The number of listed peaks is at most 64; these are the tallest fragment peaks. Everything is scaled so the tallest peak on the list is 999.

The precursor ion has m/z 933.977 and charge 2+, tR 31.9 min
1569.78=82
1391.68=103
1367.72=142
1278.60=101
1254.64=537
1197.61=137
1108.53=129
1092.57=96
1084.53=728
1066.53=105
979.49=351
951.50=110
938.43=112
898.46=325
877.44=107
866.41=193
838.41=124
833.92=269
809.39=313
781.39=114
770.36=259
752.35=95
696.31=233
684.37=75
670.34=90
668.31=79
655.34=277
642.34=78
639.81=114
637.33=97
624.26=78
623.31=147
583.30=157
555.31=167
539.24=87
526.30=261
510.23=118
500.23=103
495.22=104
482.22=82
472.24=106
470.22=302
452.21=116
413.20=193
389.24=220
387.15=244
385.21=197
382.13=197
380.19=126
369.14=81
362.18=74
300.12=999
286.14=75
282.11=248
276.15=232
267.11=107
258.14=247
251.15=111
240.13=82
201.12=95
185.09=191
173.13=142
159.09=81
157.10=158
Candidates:
  ISPSDLGIWKDEHIEK | secure, 99%
Formula: C84H131N21O27 | From protein: NADH:flavin oxidoreductase/NADH oxidase (Fjoh_1165, A5FKS1) | Position in protein: 67-82 | Observed mass: 1865.939 Da | Stretches of unproven order: E15-K16
Assigned peaks: 276.15: y2; 389.24: y3; 526.30: y4; 655.34: y5; 770.36: y6; 898.46: y7; 1084.53: y8; 1197.61: y9; 1254.64: y10; 1367.72: y11; 684.37: y11^2; 1569.78: y13; 833.92: y14^2; 877.44: y15^2; 201.12: b2; 385.21: b4; 500.23: b5; 670.34: b7; 258.14: y2-H2O; 637.33: y5-H2O; 752.35: y6-H2O; 1066.53: y8-H2O; 482.22: b5-H2O; 951.50: b9-H2O; 173.13: a2; 472.24: a5; 642.34: a7; 157.10: internal SP-CO; 185.09: internal SP; 251.15: internal HI; 267.11: internal EH; 282.11: internal PSD-H2O; 286.14: internal DLG; 300.12: internal PSD; 362.18: internal EHI-H2O; 380.19: internal EHI; 382.13: internal DEH; 387.15: internal SPSD; 413.20: internal PSDL; 470.22: internal PSDLG; 495.22: internal DEHI; 510.23: internal KDEH; 583.30: internal PSDLGI; 159.09: immonium W

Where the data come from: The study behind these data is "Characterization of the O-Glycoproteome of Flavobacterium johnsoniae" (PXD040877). Sample species: Flavobacterium johnsoniae UW101. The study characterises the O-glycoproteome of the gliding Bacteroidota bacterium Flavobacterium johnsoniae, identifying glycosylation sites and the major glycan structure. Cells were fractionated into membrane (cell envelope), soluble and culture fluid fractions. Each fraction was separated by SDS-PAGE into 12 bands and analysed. Sample details: strain: UW101; material: soluble fraction; extract: SDS-PAGE gel bands, trypsin digest. Proteolytic enzyme: trypsin. Instrument for these spectra: Orbitrap Fusion Lumos.